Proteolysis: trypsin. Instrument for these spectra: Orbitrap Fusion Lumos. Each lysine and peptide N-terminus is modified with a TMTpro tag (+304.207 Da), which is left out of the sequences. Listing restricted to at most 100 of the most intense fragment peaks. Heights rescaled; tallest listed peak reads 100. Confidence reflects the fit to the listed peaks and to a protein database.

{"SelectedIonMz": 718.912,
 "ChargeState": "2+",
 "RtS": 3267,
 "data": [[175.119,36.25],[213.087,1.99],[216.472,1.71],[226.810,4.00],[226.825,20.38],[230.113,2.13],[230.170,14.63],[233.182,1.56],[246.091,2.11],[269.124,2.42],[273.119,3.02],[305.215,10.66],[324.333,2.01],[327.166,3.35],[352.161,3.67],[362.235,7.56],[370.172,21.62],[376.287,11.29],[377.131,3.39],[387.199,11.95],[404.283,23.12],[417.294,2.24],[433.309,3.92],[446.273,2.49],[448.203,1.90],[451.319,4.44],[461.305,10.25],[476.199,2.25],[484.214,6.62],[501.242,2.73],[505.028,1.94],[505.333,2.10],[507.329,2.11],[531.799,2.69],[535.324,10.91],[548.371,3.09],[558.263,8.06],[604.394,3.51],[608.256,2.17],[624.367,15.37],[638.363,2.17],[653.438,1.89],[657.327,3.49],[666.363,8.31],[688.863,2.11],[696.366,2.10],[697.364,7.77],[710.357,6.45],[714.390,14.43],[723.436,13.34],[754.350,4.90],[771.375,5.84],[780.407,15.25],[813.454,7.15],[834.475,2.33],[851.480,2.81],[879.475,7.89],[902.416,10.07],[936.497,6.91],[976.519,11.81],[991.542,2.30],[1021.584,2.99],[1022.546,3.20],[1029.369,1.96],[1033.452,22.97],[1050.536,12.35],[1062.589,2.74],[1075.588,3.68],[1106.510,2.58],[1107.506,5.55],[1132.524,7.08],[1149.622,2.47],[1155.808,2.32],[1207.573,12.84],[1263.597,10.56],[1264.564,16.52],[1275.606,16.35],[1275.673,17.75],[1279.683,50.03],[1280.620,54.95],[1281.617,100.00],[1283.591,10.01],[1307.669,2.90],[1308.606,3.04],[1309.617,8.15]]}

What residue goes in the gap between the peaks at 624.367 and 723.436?
The spacing of 99.069 matches valine (V), whose residue mass is 99.068.

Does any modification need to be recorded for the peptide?
No, there is none to report.

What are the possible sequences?
#1 GVYVGPNASLR (prob. 99%)

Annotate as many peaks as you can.
mz,ion
175.119,y1
624.367,b3
714.390,y7
723.436,b4
976.519,y9
305.215,intact tag
461.305,b2
697.364,y7-NH3
362.235,b1
813.454,y8
433.309,a2
1075.588,y10
1062.589,b8
446.273,y4
1149.622,b9
Likely also present: VMMNVGNPDR [z=2] - y3 387.199, y4 501.242, b2 535.324, y5 558.263, y6 657.327, b3 666.363, y7 771.375, b4 780.407, b5 879.475, y8 902.416, b6 936.497, y9 1033.452, b7 1050.536